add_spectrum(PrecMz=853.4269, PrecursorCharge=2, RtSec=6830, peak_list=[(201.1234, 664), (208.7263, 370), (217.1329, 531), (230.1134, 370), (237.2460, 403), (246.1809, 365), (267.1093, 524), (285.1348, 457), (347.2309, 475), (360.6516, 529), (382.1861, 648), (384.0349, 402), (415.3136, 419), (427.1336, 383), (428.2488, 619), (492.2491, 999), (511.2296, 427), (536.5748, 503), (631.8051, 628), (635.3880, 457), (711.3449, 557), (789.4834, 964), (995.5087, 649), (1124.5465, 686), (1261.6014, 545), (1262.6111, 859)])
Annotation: 201.1234 b2 | 246.1809 y2 | 347.2309 y3 | 382.1861 int. PFH | 511.2296 int. PFHE | 711.3449 b6 | 995.5087 y8 | 1124.5465 y9 | 1261.6014 y10
Best hit: LSPFHELDQEYTVK
ID confidence: probable
Lower-ranked matches: -
Chemical formula: C78H116N18O25
Calculated mass: 1704.8359 Da
Precursor error: +2.0 ppm
Bonds covered: 6 of 13
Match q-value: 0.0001
Source protein: Outer membrane lipoprotein BamD-like domain-containing protein (CT0017, Q8KGF1)
Residues whose order the peaks leave open: L1-S2, P3-F4, L7-Y11, V13-K14

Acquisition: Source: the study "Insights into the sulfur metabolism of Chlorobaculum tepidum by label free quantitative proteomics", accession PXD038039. The material is from Chlorobaculum tepidum TLS. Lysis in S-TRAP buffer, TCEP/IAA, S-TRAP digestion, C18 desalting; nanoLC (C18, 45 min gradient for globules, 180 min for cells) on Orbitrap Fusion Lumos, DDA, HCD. Sample details: material: whole cell lysate; time: 40 hours post incubation. The peptides result from digestion with trypsin. Fragmented using HCD.